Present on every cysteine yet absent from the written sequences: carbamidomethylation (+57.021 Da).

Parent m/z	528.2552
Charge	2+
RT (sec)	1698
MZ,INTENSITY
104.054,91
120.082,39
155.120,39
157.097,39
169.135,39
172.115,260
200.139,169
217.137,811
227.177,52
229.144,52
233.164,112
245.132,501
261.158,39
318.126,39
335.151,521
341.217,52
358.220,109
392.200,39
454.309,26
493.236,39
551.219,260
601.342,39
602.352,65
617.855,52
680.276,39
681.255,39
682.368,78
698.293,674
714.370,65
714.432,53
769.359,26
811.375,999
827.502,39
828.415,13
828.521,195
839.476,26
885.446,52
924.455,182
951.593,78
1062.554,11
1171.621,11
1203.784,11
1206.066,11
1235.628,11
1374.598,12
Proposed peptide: MIIFTDCR (confidence 99%)
Calculated mass: 1054.4940 Da; Precursor error: +1.8 ppm; Matched intensity: 74%; Cleavages seen: 5 of 7; From protein: Riboflavin biosynthesis protein PYRD, chloroplastic (LOC101501104, A0A1S2YQE9); Residues: 295-302; Taxon: Cicer arietinum; Neutral mass: 1054.496 Da
What each peak is: 335.151 (y2), 551.219 (y4), 698.293 (y5), 811.375 (y6), 924.455 (y7), 245.132 (b2), 358.220 (b3), 318.126 (y2-NH3), 680.276 (y5-H2O), 681.255 (y5-NH3), 217.137 (a2), 227.177 (internal-II), 233.164 (internal-IF-CO), 261.158 (internal-IF), 104.054 (imm M), 120.082 (imm F)

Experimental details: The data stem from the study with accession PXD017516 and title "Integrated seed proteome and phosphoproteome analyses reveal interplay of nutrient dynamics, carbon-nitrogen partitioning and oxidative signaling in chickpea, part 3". The analysed material came from Cicer arietinum. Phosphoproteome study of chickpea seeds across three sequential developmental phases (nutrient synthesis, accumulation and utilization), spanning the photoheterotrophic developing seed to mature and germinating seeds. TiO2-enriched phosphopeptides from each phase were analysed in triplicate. Protease used: trypsin. The instrument was TripleTOF 6600.